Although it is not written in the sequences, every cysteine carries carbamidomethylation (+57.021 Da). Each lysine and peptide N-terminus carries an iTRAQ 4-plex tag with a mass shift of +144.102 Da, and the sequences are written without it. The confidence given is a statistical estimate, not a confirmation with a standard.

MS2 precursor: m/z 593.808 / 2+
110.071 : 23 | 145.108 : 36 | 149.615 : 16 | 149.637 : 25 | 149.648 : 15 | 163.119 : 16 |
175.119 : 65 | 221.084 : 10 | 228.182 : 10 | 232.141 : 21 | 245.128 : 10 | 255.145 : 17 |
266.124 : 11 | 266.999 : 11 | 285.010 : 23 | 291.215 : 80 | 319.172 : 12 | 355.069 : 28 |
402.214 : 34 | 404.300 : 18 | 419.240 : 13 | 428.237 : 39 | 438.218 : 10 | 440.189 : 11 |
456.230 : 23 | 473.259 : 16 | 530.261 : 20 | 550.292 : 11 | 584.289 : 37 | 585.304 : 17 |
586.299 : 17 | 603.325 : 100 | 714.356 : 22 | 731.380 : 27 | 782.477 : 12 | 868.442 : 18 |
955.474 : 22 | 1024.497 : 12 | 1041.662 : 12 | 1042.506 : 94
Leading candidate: SSHQPSPFR
ID confidence: 0.99
Next best: nothing close
PTMs: only the fixed ones
Elemental formula: C49[13C]3H79N16[15N]O15
Monoisotopic mass: 1185.6013 Da
Share of listed intensity explained: 53%
Bond coverage: 6 of 8
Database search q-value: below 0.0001
Protein match: Ciliogenesis-associated TTC17-interacting protein (Catip, B9EKE5)
Residues: 353-361
Organism: Mus musculus
Observed mass: 1185.601 Da
Order not shown by the fragments: P5-S6, P7-F8
Ion assignments:
y1 175.119
y3 419.240
y5 603.325
y6 731.380
y7 868.442
y8 955.474
b1 232.141
b2 319.172
b3 456.230
b4 584.289
y3-NH3 402.214
y4-NH3^2 245.128
y5-NH3 586.299
y6-NH3 714.356
b3-H2O 438.218
a3 428.237
internal HQ 266.124
H immonium 110.071
tag ion 145.108

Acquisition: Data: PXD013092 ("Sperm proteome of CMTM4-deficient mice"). The sample was obtained from Mus musculus. The sample: material: sperm; itraq mix: Cmtm4 knockout and wild type. Protein digestion was performed with trypsin. Acquisition instrument: Q Exactive.